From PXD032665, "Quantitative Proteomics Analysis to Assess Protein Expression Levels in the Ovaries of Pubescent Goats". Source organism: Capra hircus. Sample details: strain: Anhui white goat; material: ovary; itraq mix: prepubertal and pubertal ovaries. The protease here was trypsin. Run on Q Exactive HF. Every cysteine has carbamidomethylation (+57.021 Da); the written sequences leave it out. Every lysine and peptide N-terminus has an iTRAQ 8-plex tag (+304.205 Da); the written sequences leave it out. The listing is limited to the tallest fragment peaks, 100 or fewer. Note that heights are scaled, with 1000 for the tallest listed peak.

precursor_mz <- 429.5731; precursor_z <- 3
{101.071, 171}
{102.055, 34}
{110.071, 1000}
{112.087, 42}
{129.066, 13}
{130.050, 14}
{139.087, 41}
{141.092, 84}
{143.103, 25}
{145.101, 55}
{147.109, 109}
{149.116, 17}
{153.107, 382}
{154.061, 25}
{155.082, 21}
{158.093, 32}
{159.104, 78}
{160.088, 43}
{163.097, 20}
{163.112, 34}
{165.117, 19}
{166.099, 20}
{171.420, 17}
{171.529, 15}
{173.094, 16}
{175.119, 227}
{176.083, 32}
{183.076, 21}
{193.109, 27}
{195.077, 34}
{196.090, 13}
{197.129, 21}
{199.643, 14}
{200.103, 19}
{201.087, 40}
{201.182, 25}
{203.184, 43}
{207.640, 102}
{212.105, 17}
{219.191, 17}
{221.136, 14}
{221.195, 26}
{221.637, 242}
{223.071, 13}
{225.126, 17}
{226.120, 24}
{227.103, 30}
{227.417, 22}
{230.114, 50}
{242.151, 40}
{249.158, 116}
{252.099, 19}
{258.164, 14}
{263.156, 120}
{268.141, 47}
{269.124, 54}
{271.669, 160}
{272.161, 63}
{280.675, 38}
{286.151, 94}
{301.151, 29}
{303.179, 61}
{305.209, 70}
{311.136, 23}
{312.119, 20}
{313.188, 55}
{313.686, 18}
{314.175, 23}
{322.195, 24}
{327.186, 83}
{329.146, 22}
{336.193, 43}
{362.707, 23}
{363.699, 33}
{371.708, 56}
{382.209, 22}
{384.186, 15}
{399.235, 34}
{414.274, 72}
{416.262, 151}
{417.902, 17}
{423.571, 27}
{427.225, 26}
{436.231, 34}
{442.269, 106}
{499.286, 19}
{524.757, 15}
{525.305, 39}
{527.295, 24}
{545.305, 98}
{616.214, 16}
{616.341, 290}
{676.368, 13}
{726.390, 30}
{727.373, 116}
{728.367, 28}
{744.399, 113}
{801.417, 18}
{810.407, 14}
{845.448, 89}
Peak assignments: y1 +R at 175.119, y2 +Q at 303.179, y3 +L at 416.262, y4 +E at 545.305, y5 +A at 616.341, y6 +Q at 744.399, y7 +T at 845.448, b1 +H at 442.269, b1²⁺ at 221.637, b2²⁺ +T at 272.161, b3²⁺ +Q at 336.193, b4²⁺ +A at 371.708, b5²⁺ +E at 436.231, y1-NH3 at 158.093, y2-NH3 at 286.151, y3-NH3 at 399.235, y4-H2O at 527.295, y6-H2O at 726.390, y6-NH3 at 727.373, y6-H2O²⁺ at 363.699, b2-H2O at 525.305, b2-H2O²⁺ at 263.156, b3-H2O²⁺ at 327.186, b4-H2O²⁺ at 362.707, b5-H2O²⁺ at 427.225, a1 at 414.274, precursor-H2O³⁺ at 423.571, AE-CO internal at 173.094, AE-H2O internal at 183.076, QA internal at 200.103, AE internal at 201.087, TQ-H2O internal at 212.105, TQ internal at 230.114, LQ internal at 242.151, TQA internal at 301.151, QAE-H2O internal at 311.136, QAE internal at 329.146, immonium Q at 101.071, immonium E at 102.055, immonium H at 110.071, immonium R-NH3 at 112.087
Top candidate: HTQAELQR
Estimated confidence: 0.99
Other possibilities: -
Elemental formula: C47[13C]7H91N18[15N]O17
Calculated monoisotopic mass: 1285.7046 Da
Share of listed intensity explained: 62%
Backbone bonds with an ion: 7 of 7
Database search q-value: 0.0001
Species: Capra hircus
Neutral mass: 1285.697 Da
Stretches of unproven order: none